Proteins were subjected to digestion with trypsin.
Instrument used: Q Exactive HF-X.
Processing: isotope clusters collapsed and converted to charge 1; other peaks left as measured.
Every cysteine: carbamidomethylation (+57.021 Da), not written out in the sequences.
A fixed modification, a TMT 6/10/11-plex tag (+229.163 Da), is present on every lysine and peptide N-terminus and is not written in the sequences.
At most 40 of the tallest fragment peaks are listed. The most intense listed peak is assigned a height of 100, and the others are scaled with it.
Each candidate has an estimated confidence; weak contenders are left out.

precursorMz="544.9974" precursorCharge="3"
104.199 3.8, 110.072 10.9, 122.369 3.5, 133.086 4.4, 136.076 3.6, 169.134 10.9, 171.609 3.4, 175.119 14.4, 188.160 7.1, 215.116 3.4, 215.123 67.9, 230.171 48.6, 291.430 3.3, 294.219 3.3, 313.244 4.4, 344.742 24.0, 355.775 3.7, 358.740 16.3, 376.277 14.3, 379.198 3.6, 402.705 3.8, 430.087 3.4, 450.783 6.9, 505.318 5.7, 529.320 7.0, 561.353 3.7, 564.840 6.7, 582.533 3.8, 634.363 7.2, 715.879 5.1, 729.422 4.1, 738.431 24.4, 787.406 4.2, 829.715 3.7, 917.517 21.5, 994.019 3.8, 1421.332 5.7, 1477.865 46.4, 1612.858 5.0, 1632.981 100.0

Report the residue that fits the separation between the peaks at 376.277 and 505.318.
Gap 129.041: glutamate (E), residue mass 129.043.

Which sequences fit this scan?
KEPSVEEK
Confidence: 0.99

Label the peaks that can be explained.
230.171 -> cleaved tag, 294.219 -> b1 2+, 358.740 -> b2 2+, 376.277 -> y1, 450.783 -> b4 2+, 505.318 -> y2, 564.840 -> b6 2+, 634.363 -> y3, 917.517 -> y6, 1632.981 -> precursor

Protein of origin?
Hepatoma-derived growth factor-related protein 2 (HDGFL2, Q7Z4V5), residues 467 to 474.

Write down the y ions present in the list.
y1, y2, y3 and y6.

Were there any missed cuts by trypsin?
1; cleavage was missed after K1.

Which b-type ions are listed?
b1, b2, b4 and b6.